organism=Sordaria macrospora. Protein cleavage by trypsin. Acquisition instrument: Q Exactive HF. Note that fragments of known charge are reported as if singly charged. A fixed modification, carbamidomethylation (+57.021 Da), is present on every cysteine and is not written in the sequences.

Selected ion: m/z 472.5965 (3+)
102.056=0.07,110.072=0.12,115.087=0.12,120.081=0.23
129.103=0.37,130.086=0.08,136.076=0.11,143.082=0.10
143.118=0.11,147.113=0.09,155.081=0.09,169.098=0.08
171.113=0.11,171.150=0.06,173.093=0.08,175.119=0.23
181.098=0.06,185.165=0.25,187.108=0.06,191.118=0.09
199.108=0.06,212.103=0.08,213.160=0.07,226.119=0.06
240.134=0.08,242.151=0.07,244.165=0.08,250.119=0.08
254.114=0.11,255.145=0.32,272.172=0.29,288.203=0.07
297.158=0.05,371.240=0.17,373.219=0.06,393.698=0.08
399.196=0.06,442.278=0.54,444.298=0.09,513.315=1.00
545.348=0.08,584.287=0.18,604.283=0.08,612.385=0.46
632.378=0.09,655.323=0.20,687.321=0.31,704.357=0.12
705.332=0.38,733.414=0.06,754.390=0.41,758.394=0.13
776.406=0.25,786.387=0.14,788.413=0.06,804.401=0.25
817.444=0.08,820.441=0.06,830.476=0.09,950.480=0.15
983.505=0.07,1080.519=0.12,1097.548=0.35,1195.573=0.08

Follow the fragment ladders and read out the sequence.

Precursor m/z 472.5965 at 3+ works out to 1414.768 Da neutral mass.

y series, C-terminal residue first, counted from water plus a proton (19.018):
y1 175.119: +156.101 = R
y2 272.172: +97.053 = P
y3 371.240: +99.068 = V
y4 442.278: +71.038 = A
y5 513.315: +71.037 = A
y6 612.385: +99.070 = V
Last y ion to whole peptide (MH+): 803.39 = a gap that this step does not resolve

b-ion series, N-terminus onward, starting at 1.007 (a proton):
b 604.283: +603.276 = a gap that this step does not resolve
b 705.332: +101.049 = T
b 804.401: +99.069 = V

Sequence with mass gaps: {603.276}TVVAAVPR.

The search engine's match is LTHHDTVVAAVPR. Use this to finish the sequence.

603.276 = LTHHD (calculated 603.277)
The whole peptide comes to 1414.768 Da, against 1414.768 measured.

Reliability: 99%
Peak annotations: 513.315 [y5] | 442.278 [y4] | 612.385 [y6] | 705.332 [b6] | 255.145 [y2-NH3] | 687.321 [b6-H2O] | 272.172 [y2] | 804.401 [b7] | 776.406 [a7] | 175.119 [y1] | 371.240 [y3] | 786.387 [b7-H2O] | 115.087 [AA-CO internal] | 110.072 [imm H] | 171.113 [VA internal] | 143.118 [VA-CO internal] | 143.082 [AA internal] | 393.698 [b7-H2O^2+] | 604.283 [b5] | 242.151 [VAA internal]